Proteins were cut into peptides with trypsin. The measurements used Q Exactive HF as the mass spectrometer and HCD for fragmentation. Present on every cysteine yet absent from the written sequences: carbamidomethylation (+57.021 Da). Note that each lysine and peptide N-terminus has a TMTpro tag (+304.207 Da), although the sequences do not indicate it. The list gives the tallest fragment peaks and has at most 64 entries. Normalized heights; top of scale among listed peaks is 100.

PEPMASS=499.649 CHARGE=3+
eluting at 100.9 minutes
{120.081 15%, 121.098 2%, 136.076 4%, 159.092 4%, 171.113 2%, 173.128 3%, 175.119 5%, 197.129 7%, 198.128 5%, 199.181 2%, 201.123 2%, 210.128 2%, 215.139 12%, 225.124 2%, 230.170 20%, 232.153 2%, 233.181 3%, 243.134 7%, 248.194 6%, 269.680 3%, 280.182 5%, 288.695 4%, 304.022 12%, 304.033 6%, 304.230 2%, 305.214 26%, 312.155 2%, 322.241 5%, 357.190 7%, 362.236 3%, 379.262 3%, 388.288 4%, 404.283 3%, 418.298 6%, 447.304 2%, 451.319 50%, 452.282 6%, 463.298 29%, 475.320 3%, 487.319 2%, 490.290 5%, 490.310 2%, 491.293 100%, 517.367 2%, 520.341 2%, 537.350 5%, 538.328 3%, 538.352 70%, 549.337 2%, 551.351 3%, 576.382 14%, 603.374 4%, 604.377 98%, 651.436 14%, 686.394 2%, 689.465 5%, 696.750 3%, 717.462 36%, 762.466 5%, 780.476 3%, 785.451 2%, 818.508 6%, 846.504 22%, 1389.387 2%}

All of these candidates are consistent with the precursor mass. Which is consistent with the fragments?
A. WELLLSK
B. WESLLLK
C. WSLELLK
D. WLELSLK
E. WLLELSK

Answer: E (WLLELSK). The counts of b and y ions that match are 6 for A, 2 for B, 2 for C, 5 for D and 9 for E.

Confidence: 0.99
What each peak is: 159.092 [imm W], 173.128 [int LS-CO], 201.123 [int LS], 215.139 [int LE-CO], 225.124 [int LE-H2O], 243.134 [int LE], 269.680 [y2++], 305.214 [intact tag], 451.319 [y1], 463.298 [a1], 491.293 [b1], 520.341 [y2-H2O], 538.352 [y2], 576.382 [a2], 604.377 [b2], 651.436 [y3], 689.465 [a3], 717.462 [b3], 762.466 [y4-H2O], 780.476 [y4], 818.508 [a4], 846.504 [b4]